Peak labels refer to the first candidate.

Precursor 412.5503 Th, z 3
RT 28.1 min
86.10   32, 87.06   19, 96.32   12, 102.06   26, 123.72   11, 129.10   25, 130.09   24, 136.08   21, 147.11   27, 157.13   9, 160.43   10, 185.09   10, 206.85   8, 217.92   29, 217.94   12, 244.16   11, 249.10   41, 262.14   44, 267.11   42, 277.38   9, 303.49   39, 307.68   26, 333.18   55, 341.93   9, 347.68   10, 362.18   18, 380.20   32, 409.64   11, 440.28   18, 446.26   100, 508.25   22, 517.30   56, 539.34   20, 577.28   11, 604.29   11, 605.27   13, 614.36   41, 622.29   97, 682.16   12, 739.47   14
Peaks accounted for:
mz,ion
147.11,y1
262.14,y2
333.18,y3
446.26,y4
517.30,y5
614.36,y6
307.68,y6^2
267.11,b2
380.20,b3
508.25,b4
622.29,b5
129.10,y1-H2O
130.09,y1-NH3
249.10,b2-H2O
362.18,b3-H2O
604.29,b5-H2O
605.27,b5-NH3
102.06,a1
86.10,L/I immonium
87.06,N immonium
Sequence: EHLQNPAIADK
Estimated confidence: confident
Could also be: -
Modifications: none
Elemental formula: C53H86N16O18
Monoisotopic mass: 1234.6306 Da
Precursor error: -1.2 ppm
Residues whose order the peaks leave open: E1-H2

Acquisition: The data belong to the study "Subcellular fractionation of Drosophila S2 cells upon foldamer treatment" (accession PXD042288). The specimen is from Drosophila melanogaster. Sample details: material: cultured cells; medium: Schneider's Drosophila medium; time: 48 h. The peptides come from proteins digested with trypsin. Instrument and fragmentation method: Q Exactive HF, HCD.